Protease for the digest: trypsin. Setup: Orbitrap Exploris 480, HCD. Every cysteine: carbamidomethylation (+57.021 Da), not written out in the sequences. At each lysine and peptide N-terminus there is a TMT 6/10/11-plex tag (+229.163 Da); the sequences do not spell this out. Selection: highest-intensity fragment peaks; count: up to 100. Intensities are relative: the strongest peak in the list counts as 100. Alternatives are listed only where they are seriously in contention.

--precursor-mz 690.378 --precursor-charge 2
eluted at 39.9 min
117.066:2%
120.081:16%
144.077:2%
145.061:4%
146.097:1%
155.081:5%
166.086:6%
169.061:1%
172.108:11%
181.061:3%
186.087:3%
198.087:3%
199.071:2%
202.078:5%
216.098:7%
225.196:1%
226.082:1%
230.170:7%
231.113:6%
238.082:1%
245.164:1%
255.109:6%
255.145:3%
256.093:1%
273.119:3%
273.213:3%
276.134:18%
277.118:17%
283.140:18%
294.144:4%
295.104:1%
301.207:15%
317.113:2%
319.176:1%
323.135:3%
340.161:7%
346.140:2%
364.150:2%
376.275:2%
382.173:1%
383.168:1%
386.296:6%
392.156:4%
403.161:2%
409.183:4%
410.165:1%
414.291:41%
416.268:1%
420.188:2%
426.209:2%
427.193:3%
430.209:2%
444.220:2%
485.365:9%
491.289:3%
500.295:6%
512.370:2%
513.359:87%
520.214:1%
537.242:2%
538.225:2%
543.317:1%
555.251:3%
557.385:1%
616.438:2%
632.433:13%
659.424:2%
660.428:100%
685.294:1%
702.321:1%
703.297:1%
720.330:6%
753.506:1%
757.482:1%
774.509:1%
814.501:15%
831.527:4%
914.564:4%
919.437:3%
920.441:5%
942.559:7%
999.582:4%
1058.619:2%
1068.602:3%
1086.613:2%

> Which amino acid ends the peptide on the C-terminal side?
F (phenylalanine).

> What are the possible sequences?
ALVFPGQGSQF - 99%

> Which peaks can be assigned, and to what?
117.066 GS-CO internal
120.081 imm(F)
145.061 GS internal
155.081 PG internal
166.086 y1
186.087 GQ internal
198.087 SQ-H2O internal
216.098 SQ internal
230.170 tag ion
255.109 QGS-H2O internal
273.119 QGS internal
273.213 a1
276.134 y2-H2O
277.118 y2-NH3
283.140 PGQ internal
294.144 y2
301.207 b1
340.161 PGQG internal
364.150 y3-NH3
386.296 a2
414.291 b2
420.188 y4-H2O
427.193 PGQGS internal
430.209 FPGQ internal
485.365 a3
513.359 b3
555.251 PGQGSQ internal
632.433 a4
660.428 b4
702.321 y7-H2O
703.297 y7-NH3
720.330 y7
757.482 b5
814.501 b6
914.564 a7
942.559 b7
999.582 b8
1058.619 a9
1068.602 b9-H2O
1086.613 b9